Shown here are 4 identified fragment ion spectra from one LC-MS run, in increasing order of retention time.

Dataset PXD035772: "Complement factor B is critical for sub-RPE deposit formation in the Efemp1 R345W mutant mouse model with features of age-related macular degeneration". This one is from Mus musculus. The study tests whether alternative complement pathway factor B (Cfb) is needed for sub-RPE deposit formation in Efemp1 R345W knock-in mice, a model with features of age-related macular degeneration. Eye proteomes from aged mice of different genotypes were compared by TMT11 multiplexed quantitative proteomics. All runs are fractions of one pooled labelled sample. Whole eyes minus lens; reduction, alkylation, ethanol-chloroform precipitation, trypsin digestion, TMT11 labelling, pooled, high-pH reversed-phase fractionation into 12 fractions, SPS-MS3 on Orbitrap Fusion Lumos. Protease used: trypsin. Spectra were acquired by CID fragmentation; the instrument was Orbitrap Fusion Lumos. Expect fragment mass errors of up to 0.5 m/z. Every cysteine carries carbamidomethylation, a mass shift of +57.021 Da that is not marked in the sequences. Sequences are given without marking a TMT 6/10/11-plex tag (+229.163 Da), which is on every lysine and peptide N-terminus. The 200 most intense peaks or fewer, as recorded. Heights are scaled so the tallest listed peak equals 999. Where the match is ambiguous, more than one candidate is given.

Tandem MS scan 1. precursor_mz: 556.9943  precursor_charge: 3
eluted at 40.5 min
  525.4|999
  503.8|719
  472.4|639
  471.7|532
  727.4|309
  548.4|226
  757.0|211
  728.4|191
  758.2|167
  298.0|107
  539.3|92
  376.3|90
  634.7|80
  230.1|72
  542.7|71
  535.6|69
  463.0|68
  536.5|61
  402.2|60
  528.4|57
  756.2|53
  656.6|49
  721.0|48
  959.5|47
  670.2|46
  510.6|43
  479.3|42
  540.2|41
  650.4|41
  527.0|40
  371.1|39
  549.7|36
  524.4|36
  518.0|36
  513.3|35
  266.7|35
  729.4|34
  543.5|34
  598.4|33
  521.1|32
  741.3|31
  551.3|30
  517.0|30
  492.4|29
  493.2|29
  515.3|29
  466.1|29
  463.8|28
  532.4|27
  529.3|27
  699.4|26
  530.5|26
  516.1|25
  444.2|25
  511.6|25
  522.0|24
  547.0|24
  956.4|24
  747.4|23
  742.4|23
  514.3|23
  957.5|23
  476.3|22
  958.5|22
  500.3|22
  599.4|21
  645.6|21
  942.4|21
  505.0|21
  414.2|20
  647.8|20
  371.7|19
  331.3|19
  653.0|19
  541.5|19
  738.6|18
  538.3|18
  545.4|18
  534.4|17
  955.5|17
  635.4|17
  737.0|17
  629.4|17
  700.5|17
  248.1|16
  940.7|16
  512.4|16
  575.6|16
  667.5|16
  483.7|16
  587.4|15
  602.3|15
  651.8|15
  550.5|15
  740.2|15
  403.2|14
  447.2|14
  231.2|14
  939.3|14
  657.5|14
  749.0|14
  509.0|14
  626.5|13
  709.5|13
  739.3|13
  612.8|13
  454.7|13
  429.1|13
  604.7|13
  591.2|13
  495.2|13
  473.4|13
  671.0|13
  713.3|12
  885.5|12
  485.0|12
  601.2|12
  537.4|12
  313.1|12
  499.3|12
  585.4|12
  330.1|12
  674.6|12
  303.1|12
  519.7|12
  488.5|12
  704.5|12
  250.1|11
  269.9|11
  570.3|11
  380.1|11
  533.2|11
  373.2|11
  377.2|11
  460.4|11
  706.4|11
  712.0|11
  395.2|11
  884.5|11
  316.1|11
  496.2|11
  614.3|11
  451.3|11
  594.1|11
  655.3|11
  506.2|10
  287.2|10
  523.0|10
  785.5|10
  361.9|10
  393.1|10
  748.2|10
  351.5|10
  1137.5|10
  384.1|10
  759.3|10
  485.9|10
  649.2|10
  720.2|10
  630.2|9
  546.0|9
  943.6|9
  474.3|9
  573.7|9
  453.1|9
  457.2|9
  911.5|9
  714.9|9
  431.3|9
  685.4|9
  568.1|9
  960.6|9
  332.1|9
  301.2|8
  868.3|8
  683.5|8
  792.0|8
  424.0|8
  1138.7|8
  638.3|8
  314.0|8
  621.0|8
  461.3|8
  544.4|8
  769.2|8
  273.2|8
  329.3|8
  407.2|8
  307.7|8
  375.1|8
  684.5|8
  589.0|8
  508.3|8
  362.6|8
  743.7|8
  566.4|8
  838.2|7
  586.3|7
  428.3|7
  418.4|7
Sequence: TAPVEPSPERK 0.99
Bonds covered: 5 of 10
Stretches of unproven order: T1-A2, P3-V4, P6-E9
Ion assignments:
m/z 376.3: y1
m/z 377.2: y1 M+1
m/z 402.2: b2
m/z 403.2: b2 M+1
m/z 471.7: y6^2
m/z 532.4: y2
m/z 598.4: b4
m/z 634.7: y9^2
m/z 727.4: b5
m/z 728.4: b5 M+1
m/z 942.4: y6
m/z 943.6: y6 M+1

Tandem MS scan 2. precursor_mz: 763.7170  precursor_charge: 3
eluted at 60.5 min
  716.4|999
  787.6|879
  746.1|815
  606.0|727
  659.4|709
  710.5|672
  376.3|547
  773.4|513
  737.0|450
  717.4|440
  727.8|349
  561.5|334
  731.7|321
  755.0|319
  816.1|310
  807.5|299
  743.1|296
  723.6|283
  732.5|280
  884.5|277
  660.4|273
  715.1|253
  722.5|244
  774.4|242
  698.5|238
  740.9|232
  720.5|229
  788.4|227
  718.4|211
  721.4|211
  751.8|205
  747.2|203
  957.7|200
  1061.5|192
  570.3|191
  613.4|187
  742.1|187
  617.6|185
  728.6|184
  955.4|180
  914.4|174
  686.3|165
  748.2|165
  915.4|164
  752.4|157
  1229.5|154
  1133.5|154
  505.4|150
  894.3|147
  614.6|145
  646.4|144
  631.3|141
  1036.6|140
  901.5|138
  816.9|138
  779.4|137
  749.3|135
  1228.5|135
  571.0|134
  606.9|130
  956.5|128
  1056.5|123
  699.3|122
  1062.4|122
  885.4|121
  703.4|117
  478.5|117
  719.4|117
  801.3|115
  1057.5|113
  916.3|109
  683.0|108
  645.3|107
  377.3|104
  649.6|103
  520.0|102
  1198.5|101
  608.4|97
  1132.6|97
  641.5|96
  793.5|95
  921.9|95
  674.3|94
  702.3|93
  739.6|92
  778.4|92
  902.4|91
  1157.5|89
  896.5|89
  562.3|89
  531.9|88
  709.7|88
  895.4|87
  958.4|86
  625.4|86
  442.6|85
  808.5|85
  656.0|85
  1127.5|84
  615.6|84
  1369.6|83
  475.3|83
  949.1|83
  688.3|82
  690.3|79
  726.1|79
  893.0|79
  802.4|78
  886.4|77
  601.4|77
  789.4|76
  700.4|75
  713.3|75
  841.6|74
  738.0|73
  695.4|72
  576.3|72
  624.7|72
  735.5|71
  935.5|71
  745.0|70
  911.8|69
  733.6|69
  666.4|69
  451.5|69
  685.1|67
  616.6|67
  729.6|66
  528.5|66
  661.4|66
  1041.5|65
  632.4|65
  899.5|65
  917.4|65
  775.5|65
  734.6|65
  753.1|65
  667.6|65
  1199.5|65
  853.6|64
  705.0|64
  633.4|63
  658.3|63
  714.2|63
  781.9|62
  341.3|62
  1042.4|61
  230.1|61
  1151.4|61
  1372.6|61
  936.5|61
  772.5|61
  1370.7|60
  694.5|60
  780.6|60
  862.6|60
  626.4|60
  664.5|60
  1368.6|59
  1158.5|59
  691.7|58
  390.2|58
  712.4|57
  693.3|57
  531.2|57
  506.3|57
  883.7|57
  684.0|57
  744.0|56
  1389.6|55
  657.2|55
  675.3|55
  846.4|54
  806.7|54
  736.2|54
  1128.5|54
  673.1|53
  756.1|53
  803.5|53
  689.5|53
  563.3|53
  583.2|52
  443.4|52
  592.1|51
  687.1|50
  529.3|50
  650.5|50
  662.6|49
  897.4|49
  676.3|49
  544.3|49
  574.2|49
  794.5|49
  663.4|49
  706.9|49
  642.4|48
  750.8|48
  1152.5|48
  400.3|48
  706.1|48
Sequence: CPSAAPAATTACQGGPGEK 0.99
Bonds covered: 14 of 18
Stretches of unproven order: P2-S3, A5-A7
Ion assignments:
m/z 376.3: y1
m/z 377.3: y1 M+1
m/z 390.2: b1
m/z 505.4: y2
m/z 506.3: y2 M+1
m/z 562.3: y3
m/z 574.2: b3
m/z 606.0: b11-18^2
m/z 617.6: y10^2
m/z 645.3: b4
m/z 659.4: y4
m/z 660.4: y4 M+1
m/z 688.3: a5
m/z 703.4: y12^2
m/z 716.4: y5 or b5
m/z 773.4: y6
m/z 774.4: y6 M+1
m/z 778.4: b14-18^2 or y14-18^2
m/z 787.6: y14^2 or b14^2
m/z 816.1: b15^2
m/z 884.5: b7
m/z 885.4: b7 M+1
m/z 901.5: y7
m/z 902.4: y7 M+1
m/z 955.4: b8
m/z 956.5: b8 M+1
m/z 957.7: b18^2
m/z 1056.5: b9
m/z 1061.5: y8
m/z 1062.4: y8 M+1
m/z 1132.6: y9
m/z 1157.5: b10
m/z 1158.5: b10 M+1

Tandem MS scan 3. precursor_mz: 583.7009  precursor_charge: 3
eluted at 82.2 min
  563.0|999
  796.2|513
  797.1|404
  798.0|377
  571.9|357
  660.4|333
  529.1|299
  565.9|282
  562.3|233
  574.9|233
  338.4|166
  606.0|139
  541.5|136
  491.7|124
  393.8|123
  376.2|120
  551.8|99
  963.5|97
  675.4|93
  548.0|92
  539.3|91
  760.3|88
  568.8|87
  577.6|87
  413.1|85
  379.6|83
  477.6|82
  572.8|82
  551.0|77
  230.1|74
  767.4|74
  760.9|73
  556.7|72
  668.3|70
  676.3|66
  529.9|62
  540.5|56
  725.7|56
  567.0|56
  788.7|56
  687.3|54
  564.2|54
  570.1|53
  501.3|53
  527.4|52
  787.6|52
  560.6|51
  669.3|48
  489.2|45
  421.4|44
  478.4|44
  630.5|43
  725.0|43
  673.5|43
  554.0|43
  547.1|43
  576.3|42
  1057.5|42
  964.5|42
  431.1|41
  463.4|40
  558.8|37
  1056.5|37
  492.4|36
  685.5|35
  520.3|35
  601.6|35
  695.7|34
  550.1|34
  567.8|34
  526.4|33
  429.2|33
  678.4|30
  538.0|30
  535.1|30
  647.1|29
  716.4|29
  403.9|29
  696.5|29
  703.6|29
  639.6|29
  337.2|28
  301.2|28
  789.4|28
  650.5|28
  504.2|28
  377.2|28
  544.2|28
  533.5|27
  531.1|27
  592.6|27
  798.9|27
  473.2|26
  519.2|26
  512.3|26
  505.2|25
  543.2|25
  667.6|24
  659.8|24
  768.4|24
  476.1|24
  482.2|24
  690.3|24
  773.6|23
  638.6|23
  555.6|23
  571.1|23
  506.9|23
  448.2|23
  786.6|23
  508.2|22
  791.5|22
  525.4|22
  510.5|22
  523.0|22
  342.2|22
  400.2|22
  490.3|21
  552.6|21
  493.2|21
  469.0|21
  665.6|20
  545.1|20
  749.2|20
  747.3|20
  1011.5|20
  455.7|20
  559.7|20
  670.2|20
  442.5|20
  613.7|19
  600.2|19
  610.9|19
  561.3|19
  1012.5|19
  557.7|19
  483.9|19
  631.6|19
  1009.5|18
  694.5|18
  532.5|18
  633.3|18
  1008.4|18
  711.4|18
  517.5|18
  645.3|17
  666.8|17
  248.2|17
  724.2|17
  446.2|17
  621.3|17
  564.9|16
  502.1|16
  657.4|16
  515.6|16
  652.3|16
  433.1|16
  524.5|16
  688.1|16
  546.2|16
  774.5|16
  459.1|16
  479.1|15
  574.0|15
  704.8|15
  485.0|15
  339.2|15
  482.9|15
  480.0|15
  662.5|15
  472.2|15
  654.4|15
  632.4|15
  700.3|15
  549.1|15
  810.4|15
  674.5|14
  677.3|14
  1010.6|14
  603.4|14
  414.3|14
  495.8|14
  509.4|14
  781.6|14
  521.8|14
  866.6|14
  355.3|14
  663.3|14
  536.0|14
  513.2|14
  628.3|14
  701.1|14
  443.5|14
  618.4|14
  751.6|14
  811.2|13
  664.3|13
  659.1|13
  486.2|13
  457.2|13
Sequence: AQKPVVEYK 0.90
Bonds covered: 7 of 8
Stretches of unproven order: P4-V5
Ion assignments:
m/z 301.2: b1
m/z 376.2: y1
m/z 377.2: y1 M+1
m/z 393.8: b3^2
m/z 429.2: b2
m/z 491.7: b5^2
m/z 539.3: y2
m/z 541.5: b6^2
m/z 577.6: precursor-18^3
m/z 606.0: b7^2
m/z 668.3: y3
m/z 767.4: y4
m/z 786.6: b3
m/z 963.5: y6
m/z 964.5: y6 M+1

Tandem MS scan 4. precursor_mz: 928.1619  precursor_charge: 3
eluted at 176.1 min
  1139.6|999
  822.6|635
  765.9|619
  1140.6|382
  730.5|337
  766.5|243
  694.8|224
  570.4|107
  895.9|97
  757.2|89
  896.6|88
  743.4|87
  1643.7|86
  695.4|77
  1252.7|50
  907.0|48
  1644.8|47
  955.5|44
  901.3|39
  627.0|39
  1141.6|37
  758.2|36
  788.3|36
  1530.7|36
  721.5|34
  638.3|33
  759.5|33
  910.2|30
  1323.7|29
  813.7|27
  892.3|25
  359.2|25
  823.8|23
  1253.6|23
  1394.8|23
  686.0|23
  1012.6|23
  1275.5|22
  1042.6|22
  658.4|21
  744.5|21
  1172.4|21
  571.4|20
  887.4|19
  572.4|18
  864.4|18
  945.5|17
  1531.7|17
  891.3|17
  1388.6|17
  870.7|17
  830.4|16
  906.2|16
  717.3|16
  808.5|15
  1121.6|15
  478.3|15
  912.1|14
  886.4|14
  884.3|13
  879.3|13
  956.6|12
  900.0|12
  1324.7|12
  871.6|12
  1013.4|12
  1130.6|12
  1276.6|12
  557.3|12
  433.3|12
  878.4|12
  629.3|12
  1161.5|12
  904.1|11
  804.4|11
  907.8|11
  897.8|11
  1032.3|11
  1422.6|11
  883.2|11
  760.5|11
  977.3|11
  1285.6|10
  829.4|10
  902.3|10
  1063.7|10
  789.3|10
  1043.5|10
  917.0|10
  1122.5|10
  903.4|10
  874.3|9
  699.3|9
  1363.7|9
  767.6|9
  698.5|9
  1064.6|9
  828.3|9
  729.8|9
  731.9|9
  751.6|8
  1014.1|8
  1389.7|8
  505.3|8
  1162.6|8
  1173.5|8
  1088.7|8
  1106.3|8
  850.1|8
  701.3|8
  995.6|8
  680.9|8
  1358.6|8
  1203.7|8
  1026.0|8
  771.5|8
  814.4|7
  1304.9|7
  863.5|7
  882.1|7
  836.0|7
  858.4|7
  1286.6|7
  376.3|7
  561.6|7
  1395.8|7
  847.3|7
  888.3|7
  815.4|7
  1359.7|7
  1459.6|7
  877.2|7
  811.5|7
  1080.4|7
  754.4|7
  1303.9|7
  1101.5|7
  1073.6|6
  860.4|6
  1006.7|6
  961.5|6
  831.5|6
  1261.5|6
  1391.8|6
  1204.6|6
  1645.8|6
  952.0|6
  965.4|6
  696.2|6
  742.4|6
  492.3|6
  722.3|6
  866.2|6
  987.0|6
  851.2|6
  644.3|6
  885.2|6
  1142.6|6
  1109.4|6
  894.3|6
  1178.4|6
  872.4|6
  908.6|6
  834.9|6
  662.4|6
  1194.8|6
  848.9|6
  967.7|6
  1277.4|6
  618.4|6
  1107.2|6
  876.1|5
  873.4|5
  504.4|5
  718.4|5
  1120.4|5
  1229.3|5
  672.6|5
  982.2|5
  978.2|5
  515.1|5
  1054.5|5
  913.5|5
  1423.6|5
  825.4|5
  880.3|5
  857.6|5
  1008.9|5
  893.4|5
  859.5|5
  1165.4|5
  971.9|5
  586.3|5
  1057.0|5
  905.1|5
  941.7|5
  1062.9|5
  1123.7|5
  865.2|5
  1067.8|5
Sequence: EPTSVSDSENIAAIPSPVTSPVLSR 0.99
Bonds covered: 11 of 24
Stretches of unproven order: P2-V5, S6-N10, P17-V18, S20-R25
Ion assignments:
m/z 359.2: b1
m/z 570.4: y11^2
m/z 627.0: y12^2
m/z 638.3: b10^2
m/z 658.4: y6
m/z 694.8: b11^2
m/z 721.5: b12-18^2
m/z 730.5: b12^2
m/z 743.4: b5
m/z 744.5: b5 M+1
m/z 757.2: b13-18^2 or b13-17^2
m/z 759.5: y7
m/z 760.5: y7 M+1
m/z 765.9: b13^2
m/z 822.6: b14^2
m/z 955.5: y9
m/z 956.6: y9 M+1
m/z 1012.6: b18^2
m/z 1042.6: y10
m/z 1043.5: y10 M+1
m/z 1139.6: y11
m/z 1140.6: y11 M+1
m/z 1252.7: y12
m/z 1253.6: y12 M+1
m/z 1275.5: b10
m/z 1276.6: b10 M+1
m/z 1323.7: y13
m/z 1324.7: y13 M+1
m/z 1394.8: y14
m/z 1395.8: y14 M+1
m/z 1530.7: b13
m/z 1531.7: b13 M+1
m/z 1643.7: b14
m/z 1644.8: b14 M+1